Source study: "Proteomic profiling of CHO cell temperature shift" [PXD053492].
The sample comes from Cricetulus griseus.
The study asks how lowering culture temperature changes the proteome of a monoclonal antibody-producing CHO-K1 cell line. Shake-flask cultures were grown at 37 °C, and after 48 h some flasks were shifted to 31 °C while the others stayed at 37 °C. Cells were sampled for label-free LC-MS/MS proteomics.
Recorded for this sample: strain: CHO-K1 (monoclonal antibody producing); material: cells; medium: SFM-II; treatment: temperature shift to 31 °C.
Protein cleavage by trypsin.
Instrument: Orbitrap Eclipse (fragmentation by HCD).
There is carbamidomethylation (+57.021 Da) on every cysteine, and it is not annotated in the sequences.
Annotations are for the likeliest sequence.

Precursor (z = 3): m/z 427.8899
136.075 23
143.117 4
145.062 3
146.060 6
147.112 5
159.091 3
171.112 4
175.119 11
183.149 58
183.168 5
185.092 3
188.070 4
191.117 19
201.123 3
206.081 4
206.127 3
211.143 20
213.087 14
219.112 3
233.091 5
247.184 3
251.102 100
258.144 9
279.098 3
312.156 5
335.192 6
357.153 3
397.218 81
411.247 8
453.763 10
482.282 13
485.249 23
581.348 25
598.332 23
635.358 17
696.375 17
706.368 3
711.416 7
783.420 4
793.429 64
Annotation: 175.119 y1 +R; 411.247 y3 +HV; 206.127 y3 2+; 482.282 y4 +A; 581.348 y5 +V; 696.375 y6 +D; 793.429 y7 +P; 397.218 y7 2+; 453.763 y8 2+ +L; 335.192 y9 3+ +P; 279.098 b2 +DY; 251.102 a2; 143.117 int(VA-CO); 171.112 int(VA); 183.149 int(PL-CO); 185.092 int(PD-CO); 211.143 int(PL); 213.087 int(PD); 312.156 int(PDV); 136.075 immonium Y
Suggested sequence: DYPLPDVAHVR (firm, 99%)
Mods: none
Formula: C58H88N16O17
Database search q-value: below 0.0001
Taxon: Cricetulus griseus
Neutral mass: 1280.648 Da
Likely interfering peptide: SGLIFYR, 2+, precursor 428.24. Ions: 145.062 b2; 258.144 b3; 485.249 y3; 598.332 y4; 711.416 y5